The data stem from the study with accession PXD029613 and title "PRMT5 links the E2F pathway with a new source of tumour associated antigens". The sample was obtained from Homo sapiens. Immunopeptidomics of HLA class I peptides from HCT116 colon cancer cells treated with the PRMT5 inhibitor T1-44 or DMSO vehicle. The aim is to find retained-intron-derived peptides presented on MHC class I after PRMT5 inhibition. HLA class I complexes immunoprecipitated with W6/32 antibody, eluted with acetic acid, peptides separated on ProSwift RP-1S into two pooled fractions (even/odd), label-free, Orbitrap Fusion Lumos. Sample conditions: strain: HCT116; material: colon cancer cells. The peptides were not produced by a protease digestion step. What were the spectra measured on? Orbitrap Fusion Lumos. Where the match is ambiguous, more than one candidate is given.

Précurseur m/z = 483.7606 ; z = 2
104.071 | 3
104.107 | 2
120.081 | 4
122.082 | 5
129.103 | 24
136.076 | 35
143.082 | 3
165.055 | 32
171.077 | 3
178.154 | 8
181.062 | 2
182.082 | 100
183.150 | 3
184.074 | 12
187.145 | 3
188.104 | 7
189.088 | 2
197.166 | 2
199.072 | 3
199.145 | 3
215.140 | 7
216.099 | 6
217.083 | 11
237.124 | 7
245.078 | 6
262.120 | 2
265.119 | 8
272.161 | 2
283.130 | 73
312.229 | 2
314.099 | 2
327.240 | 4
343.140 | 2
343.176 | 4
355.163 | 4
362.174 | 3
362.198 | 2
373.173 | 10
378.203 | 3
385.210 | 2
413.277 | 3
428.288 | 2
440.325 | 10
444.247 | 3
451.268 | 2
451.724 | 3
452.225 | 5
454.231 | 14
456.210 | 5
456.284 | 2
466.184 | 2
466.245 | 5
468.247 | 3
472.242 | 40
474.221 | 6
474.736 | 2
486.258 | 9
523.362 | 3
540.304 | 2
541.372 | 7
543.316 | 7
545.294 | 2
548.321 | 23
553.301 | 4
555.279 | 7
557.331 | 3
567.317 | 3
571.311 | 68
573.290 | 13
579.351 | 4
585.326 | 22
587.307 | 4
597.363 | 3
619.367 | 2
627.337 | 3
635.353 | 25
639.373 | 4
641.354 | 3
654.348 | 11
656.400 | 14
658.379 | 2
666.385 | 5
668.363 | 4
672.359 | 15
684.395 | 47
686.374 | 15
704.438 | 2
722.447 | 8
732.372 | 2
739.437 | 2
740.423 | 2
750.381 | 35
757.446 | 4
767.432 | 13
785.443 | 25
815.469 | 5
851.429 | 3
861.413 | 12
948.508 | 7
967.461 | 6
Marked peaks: y1 at 182.082 | y2 at 283.130 | b5 at 571.311 | b6 at 684.395 | b4 at 472.242 | immonium Y at 136.076 | b7 at 785.443 | a6 at 656.400 | b4-H2O at 454.231 | b7-H2O at 767.432 | a2 at 217.083 | internal-KVVI at 440.325 | b3 at 373.173 | y2-H2O at 265.119 | y6 at 722.447 | internal-IT at 215.140 | a5 at 543.316 | b2 at 245.078 | b6-H2O at 666.385 | b3-H2O at 355.163 | b5-H2O at 553.301 | a7 at 757.446 | internal-KVV at 327.240 | internal-VV at 199.145 | internal-IT-CO at 187.145 | internal-VVIT at 413.277 | y3-H2O at 378.203 | a4 at 444.247 | internal-EKVV at 456.284 | internal-VVI at 312.229 | y6-H2O at 704.438
Interpretation: DEKVVITY 99%
Modifications: none; Molecular formula: C44H71N9O15; Monoisotopic mass: 965.5070 Da; Share of listed intensity explained: 54%; Bonds covered: 6 of 7; Protein match: Abnormal spindle-like microcephaly-associated protein (ASPM, Q8IZT6); Residues: 1245-1252; Organism: Homo sapiens; Neutral mass: 965.507 Da; Residues the ladder does not order: D1-E2
Further peaks fit a co-eluting peptide: NTDSPLRY, charge 2, m/z 483.24; its peaks: b2 at 216.099 | y3 at 451.268 | y4 at 548.321 | y5 at 635.353 | y6 at 750.381 | y7 at 851.429